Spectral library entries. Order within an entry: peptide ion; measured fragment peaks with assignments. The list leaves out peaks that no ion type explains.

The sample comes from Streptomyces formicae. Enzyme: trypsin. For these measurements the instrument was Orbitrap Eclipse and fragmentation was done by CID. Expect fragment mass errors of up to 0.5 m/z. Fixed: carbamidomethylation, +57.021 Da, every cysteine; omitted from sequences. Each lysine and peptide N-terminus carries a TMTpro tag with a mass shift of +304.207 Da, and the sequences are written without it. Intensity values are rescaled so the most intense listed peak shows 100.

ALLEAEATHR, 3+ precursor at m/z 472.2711
175.08;9 y1
298.19;17 y5-H2O²⁺
312.15;25 y2
342.67;50 y6²⁺
376.22;14 b1
401.75;49 b5²⁺
407.20;28 y7²⁺
413.23;51 y3
484.28;69 y4
485.27;13 y4 isotope
489.35;89 b2
490.36;13 b2 isotope
602.48;100 b3
603.42;21 b3 isotope
613.36;67 y5
614.23;16 y5 isotope
620.87;14 b9²⁺
684.37;69 y6
685.35;20 y6 isotope
731.49;93 b4
732.49;23 b4 isotope
802.54;25 b5
813.37;21 y7
Probability: 0.99

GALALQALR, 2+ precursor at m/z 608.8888
271.16;15 y2-NH3
342.23;15 y3-NH3
362.21;28 b1
433.28;38 b2
546.33;62 b3
599.79;77 parent-H2O²⁺
617.33;94 b4
671.40;40 y6
730.45;66 b5
784.48;44 y7
855.50;26 y8
858.53;65 b6
912.54;19 b7-NH3
929.53;100 b7
1042.62;98 b8
1043.62;13 b8 isotope
Probability: 0.99

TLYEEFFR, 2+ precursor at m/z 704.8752
305.12;13 y2-NH3
406.20;21 b1
451.29;12 y3-H2O
452.23;12 y3-NH3
469.25;59 y3
519.28;15 b2
598.29;69 y4
682.47;31 b3
695.99;81 parent-H2O²⁺
727.41;14 y5
811.44;63 b4
890.40;21 y6
940.51;100 b5
1003.50;34 y7
1087.51;47 b6
1234.59;30 b7
Probability: 0.99

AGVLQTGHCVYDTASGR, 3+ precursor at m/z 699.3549
491.26;100 y5
492.24;31 y5 isotope
532.34;45 b3
534.74;38 b8²⁺
583.21;25 y10²⁺
606.30;29 y6
614.78;40 b9²⁺
645.50;42 b4
662.74;26 y12²⁺
664.38;82 b10²⁺
769.39;60 y7
770.31;35 y7 isotope
773.43;27 b5
803.37;51 b12²⁺
868.42;44 y8
931.54;41 b7
932.53;29 b7 isotope
1028.49;74 y9
Probability: 0.99